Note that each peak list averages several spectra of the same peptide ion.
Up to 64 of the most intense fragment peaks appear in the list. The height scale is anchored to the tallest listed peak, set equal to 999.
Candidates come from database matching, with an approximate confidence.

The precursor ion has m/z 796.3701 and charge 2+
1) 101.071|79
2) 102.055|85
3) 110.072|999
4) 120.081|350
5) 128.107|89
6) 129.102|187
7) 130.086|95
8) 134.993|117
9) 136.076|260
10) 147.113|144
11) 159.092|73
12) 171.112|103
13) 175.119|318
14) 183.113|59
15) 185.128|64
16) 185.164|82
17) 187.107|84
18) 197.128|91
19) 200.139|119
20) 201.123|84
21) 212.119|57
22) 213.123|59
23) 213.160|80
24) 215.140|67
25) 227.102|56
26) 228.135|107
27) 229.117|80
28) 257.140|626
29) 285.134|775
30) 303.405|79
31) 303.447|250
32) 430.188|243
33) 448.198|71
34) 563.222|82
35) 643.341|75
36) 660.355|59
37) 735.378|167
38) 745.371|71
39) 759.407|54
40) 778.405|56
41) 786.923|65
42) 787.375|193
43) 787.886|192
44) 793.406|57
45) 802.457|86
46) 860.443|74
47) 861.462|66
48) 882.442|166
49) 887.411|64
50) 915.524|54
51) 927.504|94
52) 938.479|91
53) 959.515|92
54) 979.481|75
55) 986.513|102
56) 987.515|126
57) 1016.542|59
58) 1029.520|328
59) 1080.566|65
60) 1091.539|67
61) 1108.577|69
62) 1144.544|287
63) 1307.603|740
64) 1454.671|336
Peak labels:
| m/z | ion |
|---|---|
| 175.119 | y1 |
| 735.378 | y6 |
| 882.442 | y7 |
| 1029.520 | y8 |
| 1144.544 | y9 |
| 1307.603 | y10 |
| 1454.671 | y11 |
| 285.134 | b2 |
| 448.198 | b3 |
| 563.222 | b4 |
| 430.188 | b3-H2O |
| 257.140 | a2 |
| 200.139 | internal NI-CO |
| 228.135 | internal NI |
| 102.055 | imm. E |
| 110.072 | imm. H |
| 120.081 | imm. F |
| 136.076 | imm. Y |
Top hit: HFYDFFGENIFR (99%)
Backbone bonds with an ion: 7 of 11; Order taken from the database: G7-F11

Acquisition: Source organism: Escherichia coli. Fragment ions were generated by HCD.